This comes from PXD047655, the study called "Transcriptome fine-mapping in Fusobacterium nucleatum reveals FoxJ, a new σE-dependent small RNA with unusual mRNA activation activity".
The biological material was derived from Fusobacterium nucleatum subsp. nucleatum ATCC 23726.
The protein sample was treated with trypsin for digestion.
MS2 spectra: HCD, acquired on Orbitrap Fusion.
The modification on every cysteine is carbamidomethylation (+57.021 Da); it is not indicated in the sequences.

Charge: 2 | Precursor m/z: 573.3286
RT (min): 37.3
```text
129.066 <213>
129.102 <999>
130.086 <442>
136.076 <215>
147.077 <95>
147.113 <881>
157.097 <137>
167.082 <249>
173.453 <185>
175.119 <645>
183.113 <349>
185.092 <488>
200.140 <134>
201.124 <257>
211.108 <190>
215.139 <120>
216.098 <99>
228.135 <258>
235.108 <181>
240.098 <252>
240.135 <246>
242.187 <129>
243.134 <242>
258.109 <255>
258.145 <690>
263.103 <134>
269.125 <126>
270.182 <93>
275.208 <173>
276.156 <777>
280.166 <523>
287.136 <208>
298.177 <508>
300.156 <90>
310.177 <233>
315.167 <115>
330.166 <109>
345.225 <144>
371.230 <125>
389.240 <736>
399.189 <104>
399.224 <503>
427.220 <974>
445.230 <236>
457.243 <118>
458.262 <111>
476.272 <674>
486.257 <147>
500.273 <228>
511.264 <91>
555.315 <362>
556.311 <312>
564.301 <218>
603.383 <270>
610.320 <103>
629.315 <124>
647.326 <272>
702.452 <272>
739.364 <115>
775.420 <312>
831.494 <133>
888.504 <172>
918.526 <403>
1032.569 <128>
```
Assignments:
147.113,y1+
275.208,y2+
603.383,y5+
702.452,y6+
831.494,y7+
918.526,y8+
1032.569,y9+
228.135,b2+
315.167,b3+
500.273,b9++
129.102,y1-H2O+
130.086,y1-NH3+
211.108,b2-NH3+
200.140,a2+
ID: LNSEVTNIKK 0.99
Modified residues: none
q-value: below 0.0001
Organism: Fusobacterium nucleatum
Observed mass: 1144.643 Da